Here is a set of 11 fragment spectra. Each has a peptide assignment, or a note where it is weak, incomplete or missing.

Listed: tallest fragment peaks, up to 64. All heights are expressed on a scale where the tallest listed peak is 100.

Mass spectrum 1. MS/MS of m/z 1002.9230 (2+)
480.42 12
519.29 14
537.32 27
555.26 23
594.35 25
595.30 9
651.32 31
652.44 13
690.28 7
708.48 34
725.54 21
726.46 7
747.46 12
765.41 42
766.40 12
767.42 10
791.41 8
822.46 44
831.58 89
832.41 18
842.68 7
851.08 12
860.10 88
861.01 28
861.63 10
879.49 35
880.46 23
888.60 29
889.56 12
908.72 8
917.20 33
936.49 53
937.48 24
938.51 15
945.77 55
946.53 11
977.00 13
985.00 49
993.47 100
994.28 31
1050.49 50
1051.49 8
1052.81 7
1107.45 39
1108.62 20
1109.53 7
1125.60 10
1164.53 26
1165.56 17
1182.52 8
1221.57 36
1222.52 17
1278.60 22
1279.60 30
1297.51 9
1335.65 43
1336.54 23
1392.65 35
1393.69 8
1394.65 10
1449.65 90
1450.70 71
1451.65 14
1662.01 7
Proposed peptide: no confident match
Observed mass: 2003.831 Da

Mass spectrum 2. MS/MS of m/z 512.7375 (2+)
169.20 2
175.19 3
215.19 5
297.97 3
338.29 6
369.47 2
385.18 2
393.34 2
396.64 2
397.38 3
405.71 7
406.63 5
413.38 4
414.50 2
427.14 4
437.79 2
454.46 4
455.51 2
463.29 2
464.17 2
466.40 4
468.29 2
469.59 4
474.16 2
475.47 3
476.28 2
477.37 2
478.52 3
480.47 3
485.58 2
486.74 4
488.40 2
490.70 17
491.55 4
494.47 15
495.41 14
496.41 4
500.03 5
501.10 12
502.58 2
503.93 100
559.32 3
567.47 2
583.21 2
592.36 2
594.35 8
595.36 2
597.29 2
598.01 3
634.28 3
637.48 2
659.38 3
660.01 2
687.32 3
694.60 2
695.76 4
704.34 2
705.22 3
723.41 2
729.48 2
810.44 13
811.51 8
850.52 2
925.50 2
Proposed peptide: VDSEQQYR
Assignment confidence: secure
Modifications: none
Molecular formula: C42H65N13O17
Monoisotopic mass: 1023.4621 Da
Explained intensity: 50%
Cleavages seen: 7 of 7
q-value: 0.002
Observed mass: 1023.460 Da
Labelled peaks: y1+ 175.19, b2+ 215.19, y2+ 338.29, y6++ 405.71, y7++ 463.29, y3+ 466.40, precursor-H2O++ 503.93, b5+ 559.32, y4+ 594.35, y4+ isotope 595.36, a6+ 659.38, b6+ 687.32, y5+ 723.41, y6+ 810.44, y6+ isotope 811.51, b7+ 850.52

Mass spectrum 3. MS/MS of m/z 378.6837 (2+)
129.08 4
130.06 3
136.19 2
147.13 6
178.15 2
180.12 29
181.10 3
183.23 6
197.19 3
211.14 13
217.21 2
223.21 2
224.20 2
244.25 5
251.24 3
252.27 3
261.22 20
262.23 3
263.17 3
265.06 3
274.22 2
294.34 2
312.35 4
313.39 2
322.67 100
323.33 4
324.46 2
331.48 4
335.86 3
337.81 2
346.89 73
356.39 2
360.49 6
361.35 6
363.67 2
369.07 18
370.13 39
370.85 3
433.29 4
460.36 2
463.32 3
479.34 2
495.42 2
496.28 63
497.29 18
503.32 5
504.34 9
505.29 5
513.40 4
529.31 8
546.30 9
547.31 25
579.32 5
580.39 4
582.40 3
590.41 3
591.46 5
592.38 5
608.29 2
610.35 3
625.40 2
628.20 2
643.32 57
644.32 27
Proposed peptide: no reliable match
Observed mass: 755.353 Da

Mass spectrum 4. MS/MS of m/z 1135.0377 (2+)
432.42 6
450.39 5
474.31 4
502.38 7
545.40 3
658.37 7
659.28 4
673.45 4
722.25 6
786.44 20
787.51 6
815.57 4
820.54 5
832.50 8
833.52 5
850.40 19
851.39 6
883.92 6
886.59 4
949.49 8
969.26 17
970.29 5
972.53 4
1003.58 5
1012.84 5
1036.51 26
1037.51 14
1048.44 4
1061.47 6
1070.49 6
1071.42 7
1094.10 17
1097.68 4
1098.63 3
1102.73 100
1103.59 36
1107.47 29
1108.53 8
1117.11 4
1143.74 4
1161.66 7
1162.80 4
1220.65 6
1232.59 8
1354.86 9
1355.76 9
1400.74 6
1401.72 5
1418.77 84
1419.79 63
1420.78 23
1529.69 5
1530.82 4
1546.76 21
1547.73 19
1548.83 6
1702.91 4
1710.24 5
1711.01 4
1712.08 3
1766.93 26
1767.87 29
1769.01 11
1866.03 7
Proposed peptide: unassigned
Observed mass: 2268.061 Da

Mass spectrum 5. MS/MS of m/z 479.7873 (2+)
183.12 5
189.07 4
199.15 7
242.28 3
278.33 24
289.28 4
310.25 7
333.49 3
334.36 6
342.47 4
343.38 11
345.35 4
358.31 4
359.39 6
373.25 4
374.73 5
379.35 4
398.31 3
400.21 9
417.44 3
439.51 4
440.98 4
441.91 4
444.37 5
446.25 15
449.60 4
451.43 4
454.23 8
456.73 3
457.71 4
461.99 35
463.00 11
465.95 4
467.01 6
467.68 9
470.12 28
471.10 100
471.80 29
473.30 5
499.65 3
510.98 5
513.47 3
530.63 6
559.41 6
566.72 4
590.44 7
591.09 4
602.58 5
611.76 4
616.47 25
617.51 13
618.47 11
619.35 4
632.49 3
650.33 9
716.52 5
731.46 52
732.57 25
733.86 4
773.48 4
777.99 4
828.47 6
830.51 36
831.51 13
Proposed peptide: KVDGITGLR
Assignment confidence: probable
Modifications: none
Molecular formula: C41H75N13O13
Monoisotopic mass: 957.5607 Da
Explained intensity: 47%
Cleavages seen: 6 of 8
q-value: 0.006
Observed mass: 957.560 Da
Labelled peaks: b3+ 343.38, y3+ 345.35, b4+ 400.21, y4+ 446.25, precursor-H2O++ 471.10, b5+ 513.47, y5+ 559.41, y6+ 616.47, y6+ isotope 617.51, y7+ 731.46, y7+ isotope 732.57, y8+ 830.51, y8+ isotope 831.51

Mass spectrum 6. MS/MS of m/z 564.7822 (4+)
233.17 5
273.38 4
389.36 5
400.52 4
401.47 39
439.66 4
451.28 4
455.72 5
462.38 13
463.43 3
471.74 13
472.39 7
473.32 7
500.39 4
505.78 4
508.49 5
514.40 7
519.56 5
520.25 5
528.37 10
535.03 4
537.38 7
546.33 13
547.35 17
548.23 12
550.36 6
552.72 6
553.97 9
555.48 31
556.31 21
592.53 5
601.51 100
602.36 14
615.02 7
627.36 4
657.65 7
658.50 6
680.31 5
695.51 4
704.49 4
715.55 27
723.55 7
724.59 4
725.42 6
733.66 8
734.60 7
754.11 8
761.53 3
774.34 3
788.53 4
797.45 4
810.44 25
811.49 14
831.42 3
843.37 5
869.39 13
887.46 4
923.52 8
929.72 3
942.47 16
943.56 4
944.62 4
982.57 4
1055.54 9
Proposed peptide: unassigned
Observed mass: 2255.100 Da

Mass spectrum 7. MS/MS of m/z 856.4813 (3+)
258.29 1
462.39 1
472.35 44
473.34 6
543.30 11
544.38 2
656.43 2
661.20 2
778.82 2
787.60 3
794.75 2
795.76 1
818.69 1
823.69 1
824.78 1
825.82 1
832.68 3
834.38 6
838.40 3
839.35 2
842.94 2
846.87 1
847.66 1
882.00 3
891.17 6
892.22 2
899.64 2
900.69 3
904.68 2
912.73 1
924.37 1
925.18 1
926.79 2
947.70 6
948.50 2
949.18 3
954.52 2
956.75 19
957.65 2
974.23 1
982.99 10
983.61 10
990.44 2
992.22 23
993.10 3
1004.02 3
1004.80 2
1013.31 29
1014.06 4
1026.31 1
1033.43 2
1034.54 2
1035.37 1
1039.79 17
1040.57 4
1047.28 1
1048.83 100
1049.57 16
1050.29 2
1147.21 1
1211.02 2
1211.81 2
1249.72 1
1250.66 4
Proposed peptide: IADLPTKDQAISIVMALMLAPVEK
Assignment confidence: probable
Modifications: none
Molecular formula: C115H199N27O34S2
Monoisotopic mass: 2566.4114 Da
Explained intensity: 61%
Cleavages seen: 5 of 23
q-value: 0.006
Observed mass: 2566.422 Da
Labelled peaks: y4+ 472.35, y4+ isotope 473.34, y5+ 543.30, y5+ isotope 544.38, y7+ 787.60, b17++ 891.17, y8+ 900.69, b18-H2O++ 947.70, b18++ 956.75, b19++ 1013.31, b20-H2O++ 1039.79, b20++ 1048.83

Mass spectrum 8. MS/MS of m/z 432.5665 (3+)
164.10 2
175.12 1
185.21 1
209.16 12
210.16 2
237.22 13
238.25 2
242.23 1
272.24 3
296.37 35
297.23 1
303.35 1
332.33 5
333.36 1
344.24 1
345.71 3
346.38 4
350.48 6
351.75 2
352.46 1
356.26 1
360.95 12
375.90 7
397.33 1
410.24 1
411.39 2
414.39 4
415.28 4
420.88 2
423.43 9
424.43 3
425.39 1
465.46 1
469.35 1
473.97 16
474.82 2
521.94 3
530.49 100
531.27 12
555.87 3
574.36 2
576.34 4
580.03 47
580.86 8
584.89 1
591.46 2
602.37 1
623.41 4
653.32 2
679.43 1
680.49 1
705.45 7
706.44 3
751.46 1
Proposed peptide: unknown
Observed mass: 1294.678 Da

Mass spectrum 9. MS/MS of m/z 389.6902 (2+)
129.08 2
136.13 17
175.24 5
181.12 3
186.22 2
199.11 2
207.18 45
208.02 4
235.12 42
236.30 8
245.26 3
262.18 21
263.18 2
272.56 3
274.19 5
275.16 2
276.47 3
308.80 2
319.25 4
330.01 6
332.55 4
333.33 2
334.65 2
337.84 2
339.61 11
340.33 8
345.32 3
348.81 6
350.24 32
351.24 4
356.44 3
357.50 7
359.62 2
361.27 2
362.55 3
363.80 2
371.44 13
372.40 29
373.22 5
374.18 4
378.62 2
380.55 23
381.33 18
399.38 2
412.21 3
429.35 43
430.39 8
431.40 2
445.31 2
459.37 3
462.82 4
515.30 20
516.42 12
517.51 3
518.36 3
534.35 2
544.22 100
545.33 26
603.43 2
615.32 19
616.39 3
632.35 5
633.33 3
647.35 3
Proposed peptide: YADPANK
Assignment confidence: probable
Modifications: none
Molecular formula: C34H51N9O12
Monoisotopic mass: 777.3657 Da
Explained intensity: 55%
Cleavages seen: 5 of 6
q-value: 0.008
Observed mass: 777.366 Da
Labelled peaks: a2+ 207.18, b2+ 235.12, b3+ 350.24, b3+ isotope 351.24, precursor-H2O++ 380.55, y4+ 429.35, y4+ isotope 430.39, b5+ 518.36, y5+ 544.22, y5+ isotope 545.33, y6+ 615.32, y6+ isotope 616.39, b6+ 632.35

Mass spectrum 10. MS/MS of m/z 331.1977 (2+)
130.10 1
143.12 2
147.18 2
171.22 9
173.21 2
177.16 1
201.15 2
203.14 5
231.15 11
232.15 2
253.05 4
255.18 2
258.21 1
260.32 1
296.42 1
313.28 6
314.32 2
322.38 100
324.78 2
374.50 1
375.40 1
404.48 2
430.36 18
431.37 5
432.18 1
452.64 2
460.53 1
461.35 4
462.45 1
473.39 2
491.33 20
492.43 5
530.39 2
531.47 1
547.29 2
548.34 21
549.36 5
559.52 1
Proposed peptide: unassigned
Observed mass: 660.381 Da

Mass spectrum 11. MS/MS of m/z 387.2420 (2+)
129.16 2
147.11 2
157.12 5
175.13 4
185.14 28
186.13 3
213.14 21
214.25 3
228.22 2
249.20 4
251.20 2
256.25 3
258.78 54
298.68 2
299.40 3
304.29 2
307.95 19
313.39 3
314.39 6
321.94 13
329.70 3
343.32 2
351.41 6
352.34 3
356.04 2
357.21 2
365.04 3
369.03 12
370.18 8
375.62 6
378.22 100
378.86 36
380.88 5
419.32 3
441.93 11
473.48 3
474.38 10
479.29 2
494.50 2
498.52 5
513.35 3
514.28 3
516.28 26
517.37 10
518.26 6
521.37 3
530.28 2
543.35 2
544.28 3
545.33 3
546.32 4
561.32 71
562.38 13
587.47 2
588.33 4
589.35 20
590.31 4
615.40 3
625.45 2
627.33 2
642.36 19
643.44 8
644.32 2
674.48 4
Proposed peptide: unassigned
Observed mass: 772.469 Da

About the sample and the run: Species listed for the study: Bathymodiolus thermophilus and Bathymodiolus azoricus. Sample conditions: material: gill tissue. Digestion was done with trypsin. Low-resolution MS/MS; allow 0.5 m/z on fragment masses.